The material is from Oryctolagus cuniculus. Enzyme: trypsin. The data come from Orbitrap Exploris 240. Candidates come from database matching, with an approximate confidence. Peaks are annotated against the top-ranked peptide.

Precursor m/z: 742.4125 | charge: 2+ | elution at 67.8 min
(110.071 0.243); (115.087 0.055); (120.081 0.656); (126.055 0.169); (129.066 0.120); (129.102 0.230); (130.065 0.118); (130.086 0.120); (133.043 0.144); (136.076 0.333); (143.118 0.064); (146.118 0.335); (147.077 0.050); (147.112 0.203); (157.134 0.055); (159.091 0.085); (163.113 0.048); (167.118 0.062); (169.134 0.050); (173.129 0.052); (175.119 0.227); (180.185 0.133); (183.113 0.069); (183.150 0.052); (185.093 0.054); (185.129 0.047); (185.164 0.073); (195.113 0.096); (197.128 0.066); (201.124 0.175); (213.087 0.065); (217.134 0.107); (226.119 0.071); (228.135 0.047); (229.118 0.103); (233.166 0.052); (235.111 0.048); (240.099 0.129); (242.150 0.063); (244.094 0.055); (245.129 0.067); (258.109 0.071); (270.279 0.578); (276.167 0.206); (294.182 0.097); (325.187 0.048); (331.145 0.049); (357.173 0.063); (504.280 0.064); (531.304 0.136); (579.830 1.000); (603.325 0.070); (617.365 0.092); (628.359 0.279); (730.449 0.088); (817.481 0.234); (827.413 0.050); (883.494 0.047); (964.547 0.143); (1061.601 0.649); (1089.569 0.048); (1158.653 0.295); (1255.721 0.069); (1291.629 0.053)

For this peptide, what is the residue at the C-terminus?
Arginine, written R.

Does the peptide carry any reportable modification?
No modifications to list.

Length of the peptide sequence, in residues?
13 residues long.

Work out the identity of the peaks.
175.119 is y1 +R, 276.167 is y2 +T, 504.280 is y4 +VE, 617.365 is y5 +L, 730.449 is y6 +L, 817.481 is y7 +S, 964.547 is y8 +F, 1061.601 is y9 +P, 531.304 is y9^2+, 1158.653 is y10 +P, 579.830 is y10^2+, 628.359 is y11^2+ +P, 229.118 is b2 +LD, 201.124 is a2, 167.118 is internal PP-CO, 185.093 is internal DP-CO, 195.113 is internal PP, 213.087 is internal DP, 217.134 is internal PF-CO, 245.129 is internal PF, 120.081 is Imm-F

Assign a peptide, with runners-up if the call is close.
  LDPPPFSLLVETR [0.99]

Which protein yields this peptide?
Synaptojanin-1 (SYNJ1, A0A5F9CCT6), residues 53 to 65.